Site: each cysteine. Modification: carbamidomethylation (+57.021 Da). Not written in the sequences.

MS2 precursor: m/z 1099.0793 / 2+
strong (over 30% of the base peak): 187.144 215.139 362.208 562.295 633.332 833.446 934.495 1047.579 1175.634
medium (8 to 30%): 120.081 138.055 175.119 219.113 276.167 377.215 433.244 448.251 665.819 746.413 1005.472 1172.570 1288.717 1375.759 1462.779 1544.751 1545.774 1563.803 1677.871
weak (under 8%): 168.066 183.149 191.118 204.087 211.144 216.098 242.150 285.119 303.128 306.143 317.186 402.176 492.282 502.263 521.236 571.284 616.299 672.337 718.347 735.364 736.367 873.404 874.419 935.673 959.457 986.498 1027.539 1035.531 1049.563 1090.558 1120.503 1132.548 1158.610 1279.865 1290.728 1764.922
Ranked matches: {"TIFASNTSSLQITSIANATTR": "very strong"}
From protein: Hydroxyacyl-coenzyme A dehydrogenase, mitochondrial (HADH, Q16836)
Protein positions: 142-162
Species: Homo sapiens
Observed mass: 2196.144 Da
Order not shown by the fragments: T1-I2, N6-T7
Interpreted peaks: y1 +R at 175.119, y2 +T at 276.167, y3 +T at 377.215, y4 +A at 448.251, y5 +N at 562.295, y6 +A at 633.332, y7 +I at 746.413, y8 +S at 833.446, y9 +T at 934.495, y10 +I at 1047.579, y11 +Q at 1175.634, y12 +L at 1288.717, y13 +S at 1375.759, y14 +S at 1462.779, y16 +NT at 1677.871, y17 +S at 1764.922, b2 +TI at 215.139, b3 +F at 362.208, b4 +A at 433.244, b7 +SNT at 735.364, y11-NH3 at 1158.610, b5-H2O at 502.263, b7-NH3 at 718.347, b11-H2O at 1132.548, a2 at 187.144, p-NH3++ at 1090.558, int(FA-CO) at 191.118, int(NT) at 216.098, int(FA) at 219.113, int(LQ) at 242.150, int(SNT-H2O) at 285.119, int(SNT) at 303.128, int(FAS) at 306.143, imm. F at 120.081

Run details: The sample was obtained from Homo sapiens. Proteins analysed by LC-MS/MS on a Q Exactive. The sample: method: Q Exactive, LC-MS/MS. Fragmentation mode: HCD.